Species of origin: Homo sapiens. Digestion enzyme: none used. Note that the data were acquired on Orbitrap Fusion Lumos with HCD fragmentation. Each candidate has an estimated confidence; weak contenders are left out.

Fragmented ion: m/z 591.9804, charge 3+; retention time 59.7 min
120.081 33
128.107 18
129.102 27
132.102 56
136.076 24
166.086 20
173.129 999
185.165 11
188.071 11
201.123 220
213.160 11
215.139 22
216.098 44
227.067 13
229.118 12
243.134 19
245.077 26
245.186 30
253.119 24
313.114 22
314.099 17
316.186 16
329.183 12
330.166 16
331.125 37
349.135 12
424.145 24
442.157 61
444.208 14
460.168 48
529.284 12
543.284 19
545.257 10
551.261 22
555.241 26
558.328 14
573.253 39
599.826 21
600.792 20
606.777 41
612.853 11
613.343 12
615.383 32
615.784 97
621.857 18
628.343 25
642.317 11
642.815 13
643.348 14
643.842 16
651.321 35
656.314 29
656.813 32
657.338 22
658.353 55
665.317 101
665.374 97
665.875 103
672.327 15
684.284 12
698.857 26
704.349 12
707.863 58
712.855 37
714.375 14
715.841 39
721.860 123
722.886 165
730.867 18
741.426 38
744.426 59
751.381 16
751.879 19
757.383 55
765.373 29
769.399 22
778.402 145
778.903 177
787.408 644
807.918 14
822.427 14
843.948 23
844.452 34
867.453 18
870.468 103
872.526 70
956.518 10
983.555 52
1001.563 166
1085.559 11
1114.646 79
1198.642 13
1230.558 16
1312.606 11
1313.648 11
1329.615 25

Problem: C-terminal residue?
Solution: L/I = leucine or isoleucine.

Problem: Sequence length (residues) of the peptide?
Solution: Peptide length = 15 residues.

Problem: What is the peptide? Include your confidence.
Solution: SLEDSQIEKERDVIL (firm)

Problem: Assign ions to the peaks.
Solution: 132.102 is y1, 173.129 is a2, 185.165 is int(VI-28), 201.123 is b2, 213.160 is int(VI), 215.139 is int(LE-28), 216.098 is int(SQ), 227.067 is int(ED-18), 243.134 is int(LE), 245.077 is int(ED), 245.186 is y2, 313.114 is int(DSQ-18), 329.183 is int(SQI), 330.166 is b3, 331.125 is int(DSQ), 444.208 is int(DSQI), 460.168 is int(EDSQ), 612.853 is y10-18^2, 613.343 is y10-17^2, 615.383 is y5, 621.857 is y10^2, 665.374 is y11^2, 665.875 is y11^2 isotope, 714.375 is y12-17^2, 715.841 is b12^2, 722.886 is y12^2, 744.426 is y6, 765.373 is b13^2, 778.402 is y13-18^2, 778.903 is y13-18^2 isotope, 787.408 is y13^2, 843.948 is y14^2, 844.452 is y14^2 isotope, 872.526 is y7, 983.555 is y8-18, 1001.563 is y8, 1114.646 is y9

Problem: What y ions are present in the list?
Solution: y1, y2, y5, y6, y7, y8, y9, y10, y11, y12, y13 and y14.

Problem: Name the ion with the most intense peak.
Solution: Assignment for m/z 173.129: a2, i.e. the first 2 residues (SL), charge 1+, minus CO.